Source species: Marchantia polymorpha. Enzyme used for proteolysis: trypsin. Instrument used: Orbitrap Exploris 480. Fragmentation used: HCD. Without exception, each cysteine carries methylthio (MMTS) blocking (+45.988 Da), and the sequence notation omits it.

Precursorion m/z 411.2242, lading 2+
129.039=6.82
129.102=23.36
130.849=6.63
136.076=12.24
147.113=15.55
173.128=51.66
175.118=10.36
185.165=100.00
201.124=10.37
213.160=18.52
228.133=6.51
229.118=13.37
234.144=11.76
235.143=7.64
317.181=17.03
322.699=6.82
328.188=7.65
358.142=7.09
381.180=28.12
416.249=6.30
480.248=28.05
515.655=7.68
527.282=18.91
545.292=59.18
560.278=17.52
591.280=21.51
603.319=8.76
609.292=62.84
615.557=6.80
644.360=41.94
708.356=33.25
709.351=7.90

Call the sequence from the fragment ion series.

For precursor m/z 411.2242 and charge 2+: neutral mass 820.434 Da.

y series, read from the C-terminus, beginning at water plus a proton (19.018):
y1 147.113: +128.095 = K
y2 234.144: +87.031 = S
y3 381.180: +147.036 = M(+15.99)
y4 480.248: +99.068 = V
y5 609.292: +129.044 = E
y6 708.356: +99.064 = V
Difference between MH+ and the last y ion: 113.09 = L/I

Peptide: IVEVM[+15.9949]SK | calculated mass: 820.436 Da. The masses do not tell L from I, so that choice is not read from the ladders.

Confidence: firm
Ions assigned: 129.102 -> y1-H2O+; 147.113 -> y1+; 185.165 -> a2+; 201.124 -> int(VE-CO); 213.160 -> b2+; 229.118 -> int(VE); 234.144 -> y2+; 317.181 -> y3-CH4SO+; 328.188 -> int(VEV); 381.180 -> y3+; 416.249 -> y4-CH4SO+; 480.248 -> y4+; 545.292 -> y5-CH4SO+; 591.280 -> y5-H2O+; 609.292 -> y5+; 644.360 -> y6-CH4SO+; 708.356 -> y6+